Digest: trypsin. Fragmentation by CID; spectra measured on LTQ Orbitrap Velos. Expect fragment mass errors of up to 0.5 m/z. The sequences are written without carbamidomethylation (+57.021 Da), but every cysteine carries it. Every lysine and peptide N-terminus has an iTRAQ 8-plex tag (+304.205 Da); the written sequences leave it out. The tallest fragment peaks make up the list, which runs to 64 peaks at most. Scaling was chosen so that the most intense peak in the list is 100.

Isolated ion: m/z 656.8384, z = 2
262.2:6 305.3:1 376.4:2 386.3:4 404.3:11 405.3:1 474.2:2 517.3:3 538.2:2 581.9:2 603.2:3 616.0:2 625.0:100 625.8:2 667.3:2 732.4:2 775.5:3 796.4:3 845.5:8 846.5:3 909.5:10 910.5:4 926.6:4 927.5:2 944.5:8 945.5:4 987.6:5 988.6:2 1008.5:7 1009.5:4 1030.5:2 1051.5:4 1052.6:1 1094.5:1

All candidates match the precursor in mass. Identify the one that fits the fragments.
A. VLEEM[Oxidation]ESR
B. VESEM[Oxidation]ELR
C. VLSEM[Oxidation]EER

(A)
Ion matches (b and y): 9 for A, 2 for B and 5 for C.

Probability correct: 99%
Marked peaks: y2 (262.2), a1 (376.4), b1 (404.3), b1+i (405.3), b2 (517.3), b4 (775.5), y6 (796.4), y7 (909.5), y7+i (910.5), b6 (1051.5), b6+i (1052.6)